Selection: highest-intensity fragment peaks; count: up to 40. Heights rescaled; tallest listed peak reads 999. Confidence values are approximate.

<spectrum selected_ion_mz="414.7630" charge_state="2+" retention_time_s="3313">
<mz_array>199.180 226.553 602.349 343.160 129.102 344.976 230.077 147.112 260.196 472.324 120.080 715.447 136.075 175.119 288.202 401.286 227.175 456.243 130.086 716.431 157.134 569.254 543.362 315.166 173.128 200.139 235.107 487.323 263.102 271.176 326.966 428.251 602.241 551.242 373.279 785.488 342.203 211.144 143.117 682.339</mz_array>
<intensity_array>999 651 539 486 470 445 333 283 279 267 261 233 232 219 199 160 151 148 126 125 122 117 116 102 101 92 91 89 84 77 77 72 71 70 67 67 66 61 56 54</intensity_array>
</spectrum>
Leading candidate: LIDNILK
Match confidence: very strong, 99%
Error: -0.2 ppm | Matched intensity: 46% | Bonds covered: 5 of 6 | Source protein: Probable tRNA sulfurtransferase (thiI, H9UAT2) | Protein positions: 26-32 | Residues whose order the peaks leave open: none
Marked peaks:
147.112  y1
260.196  y2
373.279  y3
487.323  y4
602.349  y5
227.175  b2
342.203  b3
456.243  b4
129.102  y1-18
130.086  y1-17
199.180  a2
428.251  a4
343.160  IDN internal

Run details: The origin of the sample is Fervidobacterium pennivorans DSM 9078. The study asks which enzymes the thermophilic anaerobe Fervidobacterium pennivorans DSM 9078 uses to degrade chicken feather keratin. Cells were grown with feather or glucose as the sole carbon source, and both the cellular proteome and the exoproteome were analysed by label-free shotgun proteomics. Recorded for this sample: strain: DSM 9078; genome: CP003260. The digesting enzyme was trypsin. MS used: Orbitrap Exploris 480.